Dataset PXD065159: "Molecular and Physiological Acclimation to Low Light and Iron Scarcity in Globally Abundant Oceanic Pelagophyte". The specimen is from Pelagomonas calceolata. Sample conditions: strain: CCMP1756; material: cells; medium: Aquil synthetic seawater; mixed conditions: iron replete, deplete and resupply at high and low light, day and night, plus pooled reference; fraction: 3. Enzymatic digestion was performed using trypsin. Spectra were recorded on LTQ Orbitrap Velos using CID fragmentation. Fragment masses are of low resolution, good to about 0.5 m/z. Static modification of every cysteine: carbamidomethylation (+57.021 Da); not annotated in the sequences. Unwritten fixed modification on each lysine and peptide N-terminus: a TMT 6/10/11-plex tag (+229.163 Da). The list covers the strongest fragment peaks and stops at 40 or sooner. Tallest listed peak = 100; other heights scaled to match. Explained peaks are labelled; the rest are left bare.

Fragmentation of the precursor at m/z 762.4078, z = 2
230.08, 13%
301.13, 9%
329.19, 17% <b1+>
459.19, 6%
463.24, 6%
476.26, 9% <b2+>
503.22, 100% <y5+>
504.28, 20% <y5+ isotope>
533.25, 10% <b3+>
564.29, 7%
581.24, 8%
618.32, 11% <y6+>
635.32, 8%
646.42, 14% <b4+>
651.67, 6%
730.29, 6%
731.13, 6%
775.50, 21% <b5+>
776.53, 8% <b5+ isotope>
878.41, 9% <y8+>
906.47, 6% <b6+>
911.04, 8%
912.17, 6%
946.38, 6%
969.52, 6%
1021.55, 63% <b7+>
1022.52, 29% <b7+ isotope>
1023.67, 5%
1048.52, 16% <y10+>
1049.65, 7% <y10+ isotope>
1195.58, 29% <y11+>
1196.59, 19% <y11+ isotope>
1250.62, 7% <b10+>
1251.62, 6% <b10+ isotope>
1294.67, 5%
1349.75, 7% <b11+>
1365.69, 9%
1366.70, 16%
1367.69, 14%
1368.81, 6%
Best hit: VFGLEMDTGAVR
Confidence in the match: 99%
Alternatives: none in contention
Modified residues: only the fixed ones
Formula: C64[13C]4H111N16[15N]O20S
Precursor mass error: -0.4 ppm
Cleavages seen: 9 of 11
Protein match: ER membrane protein complex subunit 1 (PCAL00307_LOCUS7998, A0A7S3ZSI7)
Protein's organism: Pelagomonas calceolata
Neutral mass: 1522.801 Da
Order not shown by the fragments: T8-A10